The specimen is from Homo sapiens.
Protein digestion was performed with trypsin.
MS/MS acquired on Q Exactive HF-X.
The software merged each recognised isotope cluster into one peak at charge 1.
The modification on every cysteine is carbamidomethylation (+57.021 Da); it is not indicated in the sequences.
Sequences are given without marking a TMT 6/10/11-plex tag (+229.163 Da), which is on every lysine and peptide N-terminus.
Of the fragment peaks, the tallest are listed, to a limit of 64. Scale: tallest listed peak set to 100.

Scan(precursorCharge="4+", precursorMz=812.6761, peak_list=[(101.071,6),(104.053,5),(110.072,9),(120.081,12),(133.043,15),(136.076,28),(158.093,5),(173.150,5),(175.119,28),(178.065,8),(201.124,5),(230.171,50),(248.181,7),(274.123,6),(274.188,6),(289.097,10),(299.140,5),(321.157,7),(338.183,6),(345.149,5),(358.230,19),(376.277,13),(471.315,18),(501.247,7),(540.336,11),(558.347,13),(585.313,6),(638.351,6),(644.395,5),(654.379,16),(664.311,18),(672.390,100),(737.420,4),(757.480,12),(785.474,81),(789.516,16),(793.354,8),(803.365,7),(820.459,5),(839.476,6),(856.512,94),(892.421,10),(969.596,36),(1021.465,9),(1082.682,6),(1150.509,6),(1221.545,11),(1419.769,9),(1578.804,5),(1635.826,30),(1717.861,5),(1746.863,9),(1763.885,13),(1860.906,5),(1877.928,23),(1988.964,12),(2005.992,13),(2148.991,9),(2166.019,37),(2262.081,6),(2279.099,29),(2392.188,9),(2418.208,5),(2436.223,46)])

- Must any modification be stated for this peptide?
  No, none to report.

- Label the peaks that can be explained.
  y1 = 175.119, y2 = 338.183, y3 = 501.247, y4 = 664.311, y5 = 793.354, y6 = 892.421, y7 = 1021.465, y8 = 1150.509, y9 = 1221.545, y10 = 1578.804, y11 = 1635.826, y12 = 1763.885, y13 = 1877.928, y14 = 2005.992, y15 = 2166.019, y16 = 2279.099, y17 = 2392.188, b1 = 358.230, b2 = 471.315, b3 = 558.347, b4 = 672.390, b5 = 785.474, b6 = 856.512, b7 = 969.596, b8 = 1082.682, y1-NH3 = 158.093, y2-NH3 = 321.157, y12-NH3 = 1746.863, y13-NH3 = 1860.906, y14-NH3 = 1988.964, y15-NH3 = 2148.991, y16-NH3 = 2262.081, b3-H2O = 540.336, b4-H2O = 654.379, a4 = 644.395, a5 = 757.480, int LS = 201.124, int LC = 274.123, int CQ = 289.097, immonium Q = 101.071, immonium C(cam) = 133.043, immonium Y = 136.076, intact tag = 230.171

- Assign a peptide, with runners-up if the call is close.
  QLSNLALLCQNQGKAEEVEYYYR - 0.99

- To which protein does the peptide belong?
  Kinesin light chain 2 (KLC2, Q9H0B6), residues 326 to 348.

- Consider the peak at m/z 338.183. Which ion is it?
  mz=338.183; ion=y2; description=the last 2 residues (YR), charge 1+

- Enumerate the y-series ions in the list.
  y1, y2, y3, y4, y5, y6, y7, y8, y9, y10, y11, y12, y13, y14, y15, y16 and y17.

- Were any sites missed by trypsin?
  Yes: after K14 (1 in all).